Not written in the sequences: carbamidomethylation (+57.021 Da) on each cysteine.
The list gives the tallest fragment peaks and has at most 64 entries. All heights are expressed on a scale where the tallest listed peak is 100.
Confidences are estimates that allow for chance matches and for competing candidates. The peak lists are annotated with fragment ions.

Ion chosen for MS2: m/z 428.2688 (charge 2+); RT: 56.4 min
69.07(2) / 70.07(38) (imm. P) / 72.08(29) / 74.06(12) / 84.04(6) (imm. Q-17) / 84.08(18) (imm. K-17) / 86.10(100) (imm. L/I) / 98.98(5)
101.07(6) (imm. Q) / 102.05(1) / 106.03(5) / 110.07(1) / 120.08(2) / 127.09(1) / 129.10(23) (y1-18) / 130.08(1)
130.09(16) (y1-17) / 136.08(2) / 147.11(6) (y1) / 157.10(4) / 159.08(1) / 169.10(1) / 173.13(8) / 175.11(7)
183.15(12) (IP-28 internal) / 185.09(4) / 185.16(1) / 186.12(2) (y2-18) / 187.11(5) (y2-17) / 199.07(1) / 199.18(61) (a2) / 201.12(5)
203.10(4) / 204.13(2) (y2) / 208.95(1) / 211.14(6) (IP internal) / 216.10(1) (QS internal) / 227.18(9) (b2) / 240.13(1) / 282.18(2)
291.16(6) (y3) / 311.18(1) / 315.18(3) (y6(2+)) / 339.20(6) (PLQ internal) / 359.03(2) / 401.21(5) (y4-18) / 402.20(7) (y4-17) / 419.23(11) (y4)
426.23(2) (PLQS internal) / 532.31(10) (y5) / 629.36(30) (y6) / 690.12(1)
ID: LIPLQSGK, probability 99%
PTMs: none | Molecular formula: C39H70N10O11 | Error: +0.6 ppm | Measured neutral mass: 854.523 Da | Stretches of unproven order: none

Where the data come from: Recorded for this sample: organism: Helicobacter pylori. Cleavage enzyme: trypsin.